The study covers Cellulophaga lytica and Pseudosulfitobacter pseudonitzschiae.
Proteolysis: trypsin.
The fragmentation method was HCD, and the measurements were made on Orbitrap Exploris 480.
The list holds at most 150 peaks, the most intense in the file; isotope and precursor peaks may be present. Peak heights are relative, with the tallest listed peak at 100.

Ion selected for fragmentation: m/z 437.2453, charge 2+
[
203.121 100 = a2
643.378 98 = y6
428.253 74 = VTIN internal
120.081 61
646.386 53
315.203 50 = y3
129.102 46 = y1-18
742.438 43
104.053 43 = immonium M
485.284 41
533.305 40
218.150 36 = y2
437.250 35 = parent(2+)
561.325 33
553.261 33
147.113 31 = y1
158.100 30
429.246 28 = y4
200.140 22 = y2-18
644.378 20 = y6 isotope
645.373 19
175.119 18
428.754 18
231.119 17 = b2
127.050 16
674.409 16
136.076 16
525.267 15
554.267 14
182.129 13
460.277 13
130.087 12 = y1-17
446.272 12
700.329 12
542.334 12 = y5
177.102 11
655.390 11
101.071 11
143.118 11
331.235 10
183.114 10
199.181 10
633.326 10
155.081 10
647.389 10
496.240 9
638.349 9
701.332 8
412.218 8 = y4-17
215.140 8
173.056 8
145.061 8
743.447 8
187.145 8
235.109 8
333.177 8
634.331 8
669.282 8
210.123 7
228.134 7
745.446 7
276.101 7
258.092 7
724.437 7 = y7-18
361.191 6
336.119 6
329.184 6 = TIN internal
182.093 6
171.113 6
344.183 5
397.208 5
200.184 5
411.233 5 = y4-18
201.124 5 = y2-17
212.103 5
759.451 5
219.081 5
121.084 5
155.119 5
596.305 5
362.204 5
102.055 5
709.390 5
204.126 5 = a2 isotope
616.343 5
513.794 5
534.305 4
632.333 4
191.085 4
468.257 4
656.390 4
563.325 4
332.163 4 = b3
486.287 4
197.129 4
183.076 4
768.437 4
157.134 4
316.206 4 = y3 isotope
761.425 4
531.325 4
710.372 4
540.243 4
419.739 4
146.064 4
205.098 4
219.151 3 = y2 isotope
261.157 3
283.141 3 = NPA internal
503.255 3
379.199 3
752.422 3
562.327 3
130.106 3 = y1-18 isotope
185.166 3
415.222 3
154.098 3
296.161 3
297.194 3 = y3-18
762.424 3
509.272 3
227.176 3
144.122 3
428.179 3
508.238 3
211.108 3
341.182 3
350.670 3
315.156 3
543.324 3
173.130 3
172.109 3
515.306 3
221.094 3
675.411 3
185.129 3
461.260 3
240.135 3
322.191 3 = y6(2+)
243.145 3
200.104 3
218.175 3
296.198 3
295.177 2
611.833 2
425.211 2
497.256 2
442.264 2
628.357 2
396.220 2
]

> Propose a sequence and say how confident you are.
#1 MVTINPAK (confidence 0.90)
Probable co-eluting peptide: GDFGYDAK (2+), giving b2 173.056, y3 333.177, y4 496.240, y5 553.261, y6 700.329